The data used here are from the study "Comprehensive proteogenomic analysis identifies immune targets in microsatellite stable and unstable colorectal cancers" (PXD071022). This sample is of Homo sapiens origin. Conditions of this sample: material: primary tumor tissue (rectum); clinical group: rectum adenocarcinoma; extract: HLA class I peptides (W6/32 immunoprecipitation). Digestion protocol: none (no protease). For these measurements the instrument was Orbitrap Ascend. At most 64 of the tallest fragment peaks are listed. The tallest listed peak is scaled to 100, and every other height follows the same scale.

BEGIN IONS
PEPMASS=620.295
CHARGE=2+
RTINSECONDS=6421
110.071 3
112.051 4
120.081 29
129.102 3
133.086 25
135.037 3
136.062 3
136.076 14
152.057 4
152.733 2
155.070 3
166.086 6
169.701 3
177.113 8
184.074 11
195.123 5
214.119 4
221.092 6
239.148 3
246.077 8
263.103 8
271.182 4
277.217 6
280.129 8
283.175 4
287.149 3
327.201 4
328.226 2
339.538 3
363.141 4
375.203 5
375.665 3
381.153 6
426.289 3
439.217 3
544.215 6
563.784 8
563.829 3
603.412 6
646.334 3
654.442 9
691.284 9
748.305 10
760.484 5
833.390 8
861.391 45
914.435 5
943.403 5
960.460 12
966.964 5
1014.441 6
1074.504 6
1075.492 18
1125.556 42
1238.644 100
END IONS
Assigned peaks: 110.07 imm(H), 120.08 imm(F), 136.08 imm(Y), 166.09 y1, 263.10 y2-NH3, 280.13 y2, 327.20 int(LVN), 363.14 b3-H2O, 381.15 b3, 544.22 b4, 691.28 b5, 748.31 b6, 833.39 a7, 861.39 b7, 960.46 b8, 1074.50 b9
Proposed peptides:
#1 NEHYFGLVNF, high
Formula: C59H78N14O16; Explained intensity: 34%; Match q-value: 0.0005; Measured neutral mass: 1238.575 Da; Residues whose order the peaks leave open: N1-H3